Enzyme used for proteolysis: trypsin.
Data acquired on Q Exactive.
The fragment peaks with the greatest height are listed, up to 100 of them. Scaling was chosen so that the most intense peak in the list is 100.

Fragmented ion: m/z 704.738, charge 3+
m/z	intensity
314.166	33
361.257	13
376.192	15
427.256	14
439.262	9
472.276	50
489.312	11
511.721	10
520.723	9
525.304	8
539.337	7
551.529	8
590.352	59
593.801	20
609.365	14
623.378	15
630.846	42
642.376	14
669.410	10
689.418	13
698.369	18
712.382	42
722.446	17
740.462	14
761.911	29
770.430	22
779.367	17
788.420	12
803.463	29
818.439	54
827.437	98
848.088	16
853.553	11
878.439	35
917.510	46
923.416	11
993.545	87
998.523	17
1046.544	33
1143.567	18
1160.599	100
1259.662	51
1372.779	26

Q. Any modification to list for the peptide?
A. Negative.

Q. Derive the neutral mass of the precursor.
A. By the relation M = (m/z − 1.00728) × 3, M is 2111.192 Da.

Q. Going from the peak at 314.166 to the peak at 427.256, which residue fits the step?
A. Observed 113.090, residue mass 113.084, matched to leucine or isoleucine (L/I).

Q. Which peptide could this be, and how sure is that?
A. ALELVTLLVNENNVTQLTK
How sure: confident

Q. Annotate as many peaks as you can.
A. b3 at 314.166 | b4 at 427.256 | y4-NH3 at 472.276 | y4 at 489.312 | y5 at 590.352 | b6-H2O at 609.365 | y6 at 689.418 | b7-H2O at 722.446 | b7 at 740.462 | y7 at 803.463 | b8 at 853.553 | y8 at 917.510 | y9 at 1046.544 | y10-NH3 at 1143.567 | y10 at 1160.599 | y11 at 1259.662

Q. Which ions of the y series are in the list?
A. y4, y5, y6, y7, y8, y9, y10 and y11.

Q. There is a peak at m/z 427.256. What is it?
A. m/z 427.256 is b4: the first 4 residues (ALEL), charge 1+.